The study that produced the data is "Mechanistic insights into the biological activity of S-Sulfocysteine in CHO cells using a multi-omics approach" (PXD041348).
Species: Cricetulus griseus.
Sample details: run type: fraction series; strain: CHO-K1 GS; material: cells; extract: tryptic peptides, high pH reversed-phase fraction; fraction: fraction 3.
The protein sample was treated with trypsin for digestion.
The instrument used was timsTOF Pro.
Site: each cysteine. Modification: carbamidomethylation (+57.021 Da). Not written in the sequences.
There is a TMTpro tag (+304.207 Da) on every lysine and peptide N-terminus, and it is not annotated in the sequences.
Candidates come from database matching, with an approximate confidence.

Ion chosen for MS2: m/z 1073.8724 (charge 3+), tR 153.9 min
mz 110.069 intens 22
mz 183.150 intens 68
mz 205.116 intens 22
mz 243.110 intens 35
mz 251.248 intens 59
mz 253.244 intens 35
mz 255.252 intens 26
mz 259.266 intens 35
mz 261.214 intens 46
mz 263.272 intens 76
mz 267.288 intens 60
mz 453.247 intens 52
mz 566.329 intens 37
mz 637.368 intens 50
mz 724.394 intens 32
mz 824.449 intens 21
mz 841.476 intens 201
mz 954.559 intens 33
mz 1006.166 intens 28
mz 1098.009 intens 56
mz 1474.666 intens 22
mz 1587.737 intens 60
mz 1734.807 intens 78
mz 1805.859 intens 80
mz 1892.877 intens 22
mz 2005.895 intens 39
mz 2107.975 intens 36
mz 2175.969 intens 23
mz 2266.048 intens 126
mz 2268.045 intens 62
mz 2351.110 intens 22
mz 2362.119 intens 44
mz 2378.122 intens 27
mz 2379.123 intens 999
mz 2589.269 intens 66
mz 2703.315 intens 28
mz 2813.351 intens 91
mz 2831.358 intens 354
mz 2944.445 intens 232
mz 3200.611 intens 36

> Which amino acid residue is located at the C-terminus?
Valine, i.e. V.

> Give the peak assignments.
205.116: y2
841.476: y8
954.559: y9
1474.666: b10
1587.737: b11
1734.807: b12
1805.859: b13
1892.877: b14
2107.975: b16
1098.009: b17^2
2266.048: b18
2379.123: b19
2589.269: b21
2703.315: b22
2831.358: b23
2944.445: b24
824.449: y8-NH3
2362.119: b19-NH3
2813.351: b23-H2O
243.110: int. NQ
453.247: int. PINQ
566.329: int. PINQI
637.368: int. PINQIA
110.069: immonium H

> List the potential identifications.
EVEGMTPEHCIFASNTSALPINQIASV (0.99)

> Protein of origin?
Trifunctional enzyme subunit alpha, mitochondrial (Hadha, G3GXQ3), residues 461 to 487.

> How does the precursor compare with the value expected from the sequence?
The theoretical m/z is 1073.8710, which gives an error of +1.3 ppm.